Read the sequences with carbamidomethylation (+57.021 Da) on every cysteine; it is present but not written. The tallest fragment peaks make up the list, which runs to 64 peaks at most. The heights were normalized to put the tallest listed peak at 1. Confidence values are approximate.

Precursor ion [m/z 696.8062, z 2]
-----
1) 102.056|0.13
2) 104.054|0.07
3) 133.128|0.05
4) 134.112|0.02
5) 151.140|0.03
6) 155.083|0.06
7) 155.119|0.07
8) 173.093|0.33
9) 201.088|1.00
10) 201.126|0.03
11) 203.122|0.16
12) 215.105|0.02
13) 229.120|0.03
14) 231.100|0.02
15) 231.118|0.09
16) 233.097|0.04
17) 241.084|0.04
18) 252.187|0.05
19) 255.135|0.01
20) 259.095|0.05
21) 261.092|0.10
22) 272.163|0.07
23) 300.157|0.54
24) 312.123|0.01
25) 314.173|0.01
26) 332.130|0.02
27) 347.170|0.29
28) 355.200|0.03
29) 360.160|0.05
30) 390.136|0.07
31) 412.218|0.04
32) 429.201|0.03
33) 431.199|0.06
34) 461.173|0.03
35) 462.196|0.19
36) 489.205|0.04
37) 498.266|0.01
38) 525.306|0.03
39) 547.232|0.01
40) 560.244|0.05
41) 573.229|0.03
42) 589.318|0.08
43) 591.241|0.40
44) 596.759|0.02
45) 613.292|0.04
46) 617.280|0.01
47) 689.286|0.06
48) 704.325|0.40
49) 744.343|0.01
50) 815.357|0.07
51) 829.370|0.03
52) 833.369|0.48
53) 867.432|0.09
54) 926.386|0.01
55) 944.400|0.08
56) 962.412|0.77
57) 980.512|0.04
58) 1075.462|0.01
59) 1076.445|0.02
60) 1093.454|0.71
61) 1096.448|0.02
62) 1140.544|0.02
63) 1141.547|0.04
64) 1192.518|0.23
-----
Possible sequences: {"AEVMEEIEDGRD": "firm"}
Mods: none
Chemical formula: C55H89N15O25S
Precursor error: +7.4 ppm
Bonds covered: 8 of 11
Protein: Serine/threonine-protein kinase 10 (STK10, O94804)
Ion assignments:
| m/z | ion |
|---|---|
| 102.056 | immonium E |
| 104.054 | immonium M |
| 173.093 | a2+ |
| 201.088 | b2+ |
| 201.126 | int. EV-CO |
| 203.122 | int. VM-CO |
| 229.120 | int. EV |
| 231.100 | int. EE-CO |
| 231.118 | int. VM |
| 233.097 | int. ME-CO |
| 241.084 | int. EE-H2O |
| 259.095 | int. EE |
| 261.092 | int. ME |
| 272.163 | a3+ |
| 300.157 | b3+ |
| 347.170 | y3+ |
| 360.160 | int. EVM |
| 390.136 | int. MEE |
| 431.199 | b4+ |
| 462.196 | y4+ |
| 489.205 | int. EVME |
| 547.232 | y9++ |
| 560.244 | b5+ |
| 573.229 | y5-H2O+ |
| 591.241 | y5+ |
| 596.759 | y10++ |
| 689.286 | b6+ |
| 704.325 | y6+ |
| 815.357 | y7-H2O+ |
| 833.369 | y7+ |
| 944.400 | y8-H2O+ |
| 962.412 | y8+ |
| 1093.454 | y9+ |
| 1192.518 | y10+ |

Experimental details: The sample under study is from Homo sapiens. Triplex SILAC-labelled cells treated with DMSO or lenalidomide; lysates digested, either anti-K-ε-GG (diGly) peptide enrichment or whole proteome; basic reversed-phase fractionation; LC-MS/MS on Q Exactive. The sample: extract: whole proteome; method: triplex SILAC (light/medium/heavy), basic reversed-phase fractionation, Q Exactive; silac mix: light DMSO, medium lenalidomide 1 uM, heavy lenalidomide 10 uM; fraction: A. The fragmentation method was HCD.